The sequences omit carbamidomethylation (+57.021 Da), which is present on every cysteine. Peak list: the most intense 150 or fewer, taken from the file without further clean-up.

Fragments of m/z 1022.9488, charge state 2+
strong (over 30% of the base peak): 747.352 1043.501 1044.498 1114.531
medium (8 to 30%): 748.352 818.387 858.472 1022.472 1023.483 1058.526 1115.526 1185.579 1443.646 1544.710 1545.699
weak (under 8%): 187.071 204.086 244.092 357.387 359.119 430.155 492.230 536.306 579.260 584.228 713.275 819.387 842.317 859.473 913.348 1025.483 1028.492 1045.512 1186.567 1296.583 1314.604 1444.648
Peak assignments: 492.230 y4+, 579.260 y5+ +S, 747.352 y7+ +PA, 818.387 y8+ +A, 1043.501 y10+ +PQ, 1114.531 y11+ +A, 1185.579 y12+ +A, 1314.604 y13+ +Q[+0.9840], 1443.646 y14+ +E, 1544.710 y15+ +T, 187.071 b2+ +GE, 244.092 b3+ +G, 359.119 b4+ +D, 430.155 b5+ +A, 1025.483 y10-H2O+, 1296.583 y13-H2O+, 584.228 b7-H2O+, 713.275 b8-H2O+, 842.317 b9-H2O+, 913.348 b10-H2O+, 748.352 y7+ isotope, 819.387 y8+ isotope, 1044.498 y10+ isotope, 1115.526 y11+ isotope, 1444.648 y14+ isotope
Possible sequences: {"GEGDAATEQ[+0.9840]AAPQAPASSEEK": 0.99}
Modifications: deamidation on Q9
Chemical formula: C82H129N23O38
Calculated monoisotopic mass: 2043.8869 Da
Precursor mass error: -1.9 ppm
Intensity explained: 80%
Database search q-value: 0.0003
Order not fixed by the main ion series: G1-E2, P12-Q13, P15-A16, S18-K21

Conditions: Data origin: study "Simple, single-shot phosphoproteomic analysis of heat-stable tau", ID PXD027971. The study covers Macaca mulatta and Rattus norvegicus. Recorded for this sample: material: dorsolateral prefrontal cortex; time: 15.5 years of age; age group: young; extract: heat-stable fraction, total lysate (unenriched). Protein cleavage by trypsin. Instrument of acquisition: Q Exactive.